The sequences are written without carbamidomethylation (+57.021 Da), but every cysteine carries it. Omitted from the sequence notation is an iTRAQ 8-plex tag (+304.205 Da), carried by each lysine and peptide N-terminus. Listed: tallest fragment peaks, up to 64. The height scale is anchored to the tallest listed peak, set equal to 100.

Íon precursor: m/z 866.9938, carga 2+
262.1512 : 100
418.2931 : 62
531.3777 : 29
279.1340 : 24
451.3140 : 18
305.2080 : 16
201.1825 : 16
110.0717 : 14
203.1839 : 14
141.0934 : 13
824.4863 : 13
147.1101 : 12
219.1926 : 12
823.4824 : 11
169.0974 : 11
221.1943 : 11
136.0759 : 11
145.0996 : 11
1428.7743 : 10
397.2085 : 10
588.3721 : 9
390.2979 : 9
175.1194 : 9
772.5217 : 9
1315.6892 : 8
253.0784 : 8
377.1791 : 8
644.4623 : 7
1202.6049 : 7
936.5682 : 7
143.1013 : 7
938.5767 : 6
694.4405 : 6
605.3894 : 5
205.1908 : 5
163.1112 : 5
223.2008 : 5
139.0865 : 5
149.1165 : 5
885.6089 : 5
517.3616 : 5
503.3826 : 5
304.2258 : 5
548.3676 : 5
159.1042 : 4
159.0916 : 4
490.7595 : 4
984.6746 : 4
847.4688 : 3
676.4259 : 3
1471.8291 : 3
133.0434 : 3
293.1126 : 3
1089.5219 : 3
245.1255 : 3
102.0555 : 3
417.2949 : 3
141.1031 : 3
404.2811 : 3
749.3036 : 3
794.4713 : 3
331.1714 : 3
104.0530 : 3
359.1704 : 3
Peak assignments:
- 175.1194: y(1) +R
- 262.1512: y(2) +S
- 377.1791: y(3) +N(deam)
- 749.3036: y(6) +NEE
- 1089.5219: y(9) +QLV
- 1202.6049: y(10) +L
- 1315.6892: y(11) +I
- 418.2931: b(1) +L
- 531.3777: b(2) +I
- 644.4623: b(3) +L
- 772.5217: b(4) +Q
- 885.6089: b(5) +L
- 984.6746: b(6) +V
- 1471.8291: b(10)
- 245.1255: y(2)-NH3
- 359.1704: y(3)-H2O
- 390.2979: a(1)
- 503.3826: a(2)
- 102.0555: E immonium
Assignment: LILQLVNEEN(deam)SR - secure
PTMs: deamidation on N10
Elemental formula: C68[13C]7H129N20[15N]O25
Precursor error: +3.3 ppm
Backbone bonds with an ion: 9 of 11
Species: Penaeus vannamei
Measured neutral mass: 1731.973 Da
Order not shown by the fragments: N7-E9

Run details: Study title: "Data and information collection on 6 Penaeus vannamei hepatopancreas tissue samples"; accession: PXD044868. The biological source of the sample is Penaeus vannamei. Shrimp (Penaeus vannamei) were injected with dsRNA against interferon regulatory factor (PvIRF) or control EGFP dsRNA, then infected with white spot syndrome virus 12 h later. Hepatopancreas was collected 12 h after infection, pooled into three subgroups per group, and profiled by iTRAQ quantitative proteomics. Recorded for this sample: material: hepatopancreas; treatment: white spot syndrome virus infection; time: 12 h post infection. The digest was prepared with trypsin. What were the spectra measured on? Q Exactive HF.